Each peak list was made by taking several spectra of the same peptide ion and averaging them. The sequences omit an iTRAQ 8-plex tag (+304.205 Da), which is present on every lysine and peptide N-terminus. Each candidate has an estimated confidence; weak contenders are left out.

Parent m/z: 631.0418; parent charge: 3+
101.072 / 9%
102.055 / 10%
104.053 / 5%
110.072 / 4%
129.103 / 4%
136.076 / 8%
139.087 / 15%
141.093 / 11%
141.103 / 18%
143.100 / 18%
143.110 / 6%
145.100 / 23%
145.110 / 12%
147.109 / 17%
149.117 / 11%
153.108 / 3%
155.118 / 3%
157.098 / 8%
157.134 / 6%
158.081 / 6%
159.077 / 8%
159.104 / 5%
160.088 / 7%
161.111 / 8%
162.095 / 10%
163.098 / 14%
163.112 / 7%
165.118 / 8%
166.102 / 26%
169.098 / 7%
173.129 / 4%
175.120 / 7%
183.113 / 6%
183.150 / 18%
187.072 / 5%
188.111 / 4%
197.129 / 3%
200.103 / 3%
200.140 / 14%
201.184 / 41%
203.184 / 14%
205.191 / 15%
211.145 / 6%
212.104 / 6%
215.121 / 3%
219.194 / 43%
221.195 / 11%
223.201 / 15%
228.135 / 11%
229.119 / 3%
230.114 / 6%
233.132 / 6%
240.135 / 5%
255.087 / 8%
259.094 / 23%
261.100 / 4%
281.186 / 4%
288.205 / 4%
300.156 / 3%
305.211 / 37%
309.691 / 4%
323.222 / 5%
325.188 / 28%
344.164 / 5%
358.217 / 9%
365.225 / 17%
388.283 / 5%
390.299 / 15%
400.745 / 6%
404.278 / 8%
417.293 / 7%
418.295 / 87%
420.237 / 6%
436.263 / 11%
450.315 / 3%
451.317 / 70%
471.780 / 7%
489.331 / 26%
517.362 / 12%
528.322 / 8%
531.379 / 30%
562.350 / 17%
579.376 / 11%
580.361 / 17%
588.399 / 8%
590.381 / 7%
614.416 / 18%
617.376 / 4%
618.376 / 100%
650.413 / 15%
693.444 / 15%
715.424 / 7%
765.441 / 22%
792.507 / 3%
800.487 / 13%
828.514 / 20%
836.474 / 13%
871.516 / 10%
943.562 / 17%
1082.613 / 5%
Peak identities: {"451.317": "y1+ +K", "579.376": "y2+ +Q", "650.413": "y3+ +A", "765.441": "y4+ +D", "836.474": "y5+ +A", "418.295": "b1+ +L", "489.331": "b2+ +A", "618.376": "b3+ +E", "715.424": "b4+ +P", "828.514": "b5+ +I", "562.350": "y2-NH3+", "390.299": "a1+", "590.381": "a3+", "300.156": "int. LAD", "325.188": "int. PIN", "101.072": "imm. Q", "102.055": "imm. E", "305.211": "cleaved tag"}
Best candidate: LAEPINLADAQK
Estimated probability: 99%
Competing matches: none
Mods: only the fixed ones
Theoretical neutral mass: 1890.1036 Da
Share of listed intensity explained: 38%
Cleavages seen: 10 of 11
Source protein: Phosphoenolpyruvate-dependent phosphotransferase system (ptsP, P37177)
Residues: 81-92
Species: Escherichia coli
Stretches of unproven order: N6-L7

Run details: Sample source (organism): Escherichia coli. The experiment used HCD for fragmentation.